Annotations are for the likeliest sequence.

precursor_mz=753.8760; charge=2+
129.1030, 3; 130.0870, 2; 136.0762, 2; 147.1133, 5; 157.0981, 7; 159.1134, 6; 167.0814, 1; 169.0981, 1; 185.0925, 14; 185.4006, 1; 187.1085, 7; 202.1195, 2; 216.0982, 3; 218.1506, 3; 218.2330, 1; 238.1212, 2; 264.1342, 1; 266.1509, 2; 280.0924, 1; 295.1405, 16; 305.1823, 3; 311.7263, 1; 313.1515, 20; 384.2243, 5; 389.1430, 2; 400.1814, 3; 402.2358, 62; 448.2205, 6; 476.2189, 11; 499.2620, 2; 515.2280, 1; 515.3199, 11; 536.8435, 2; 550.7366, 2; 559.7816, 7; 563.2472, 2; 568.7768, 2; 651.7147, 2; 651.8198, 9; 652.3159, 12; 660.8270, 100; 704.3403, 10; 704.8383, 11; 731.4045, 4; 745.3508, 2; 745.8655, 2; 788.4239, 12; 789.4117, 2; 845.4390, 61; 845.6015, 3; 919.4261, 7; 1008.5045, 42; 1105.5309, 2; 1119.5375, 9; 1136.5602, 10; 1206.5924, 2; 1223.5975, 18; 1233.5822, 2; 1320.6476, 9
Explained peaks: y1-H2O (129.1030), y1-NH3 (130.0870), imm(Y) (136.0762), y1 (147.1133), int(SP-CO) (157.0981), a2 (159.1134), int(SP-H2O) (167.0814), b2-H2O (169.0981), int(SP) (185.0925), b2 (187.1085), int(SQ) (216.0982), y2 (218.1506), b3-H2O (266.1509), int(PSQ-H2O) (295.1405), y3 (305.1823), int(PSQ) (313.1515), y4-H2O (384.2243), int(SPSQ) (400.1814), y4 (402.2358), int(PSQY) (476.2189), y5 (515.3199), y11-H2O^2 (559.7816), y13-H2O^2 (651.8198), y13-NH3^2 (652.3159), y13^2 (660.8270), y14^2 (704.3403), y14^2 13C (704.8383), y8 (788.4239), y9 (845.4390), y10 (1008.5045), y11-NH3 (1119.5375), y11 (1136.5602), y12 (1223.5975), y13 (1320.6476)
First choice: VSPSQYGGSELPSAK
Certainty: 0.99
Mods: none
Calculated monoisotopic mass: 1505.7362 Da
Error: +0.8 ppm
From protein: Zinc finger and BTB domain-containing protein 46 (ZBTB46, Q86UZ6)
Organism: Homo sapiens
Observed mass: 1505.737 Da
Order not shown by the fragments: G8-E10

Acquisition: Sample: Homo sapiens. MS/MS fragmentation: HCD.